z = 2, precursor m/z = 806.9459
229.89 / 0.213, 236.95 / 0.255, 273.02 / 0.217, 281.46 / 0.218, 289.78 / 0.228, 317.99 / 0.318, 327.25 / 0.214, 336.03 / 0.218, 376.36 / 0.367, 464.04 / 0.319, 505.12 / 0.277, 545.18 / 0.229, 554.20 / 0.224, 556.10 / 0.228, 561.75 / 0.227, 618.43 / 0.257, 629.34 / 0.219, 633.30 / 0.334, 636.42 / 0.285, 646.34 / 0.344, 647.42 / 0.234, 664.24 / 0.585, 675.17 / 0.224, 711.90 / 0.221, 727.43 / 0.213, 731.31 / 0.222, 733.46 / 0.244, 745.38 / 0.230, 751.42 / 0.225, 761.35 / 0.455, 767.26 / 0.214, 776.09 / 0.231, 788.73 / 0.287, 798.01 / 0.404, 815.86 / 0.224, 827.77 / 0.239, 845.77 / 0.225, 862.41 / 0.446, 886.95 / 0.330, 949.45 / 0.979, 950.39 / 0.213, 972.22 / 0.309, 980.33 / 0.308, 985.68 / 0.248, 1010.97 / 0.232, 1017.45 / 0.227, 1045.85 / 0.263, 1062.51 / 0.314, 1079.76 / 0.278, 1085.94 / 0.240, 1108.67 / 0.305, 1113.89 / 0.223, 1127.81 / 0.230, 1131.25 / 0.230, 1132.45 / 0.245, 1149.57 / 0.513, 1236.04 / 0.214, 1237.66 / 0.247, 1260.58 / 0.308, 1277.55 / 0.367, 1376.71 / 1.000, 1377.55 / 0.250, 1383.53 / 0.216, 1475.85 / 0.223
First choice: HVVQSISTQQEK(+229.16)
Estimated probability: 0.99
Runners-up: none found
Mods: a TMT 6/10/11-plex tag on K12
Calculated mass: 1611.8783 Da
Precursor mass error: -0.7 ppm
Explained intensity: 48%
Measured neutral mass: 1611.877 Da
Stretches of unproven order: none
What each peak is: 236.95 = b2+, 336.03 = b3+, 376.36 = b7++ or y1+, 464.04 = b4+, 505.12 = y2+, 633.30 = y3+, 646.34 = b6-H2O+, 664.24 = b6+, 751.42 = b7+, 761.35 = y4+, 798.01 = prec-H2O++, 862.41 = y5+, 949.45 = y6+, 950.39 = y6+ iso1, 980.33 = b9+, 1062.51 = y7+, 1149.57 = y8+, 1237.66 = b11+, 1260.58 = y9-NH3+, 1277.55 = y9+, 1376.71 = y10+, 1377.55 = y10+ iso1, 1475.85 = y11+

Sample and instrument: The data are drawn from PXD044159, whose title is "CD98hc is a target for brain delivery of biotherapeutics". organism=Homo sapiens. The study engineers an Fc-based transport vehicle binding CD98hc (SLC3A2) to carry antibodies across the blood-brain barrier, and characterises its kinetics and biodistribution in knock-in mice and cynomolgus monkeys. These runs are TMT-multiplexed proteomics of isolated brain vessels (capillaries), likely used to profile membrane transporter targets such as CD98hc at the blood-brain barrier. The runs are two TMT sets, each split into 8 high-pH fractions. The protein sample was treated with trypsin for digestion. Instrument and fragmentation method: Orbitrap Fusion, CID. Fragment masses are of low resolution, good to about 0.5 m/z.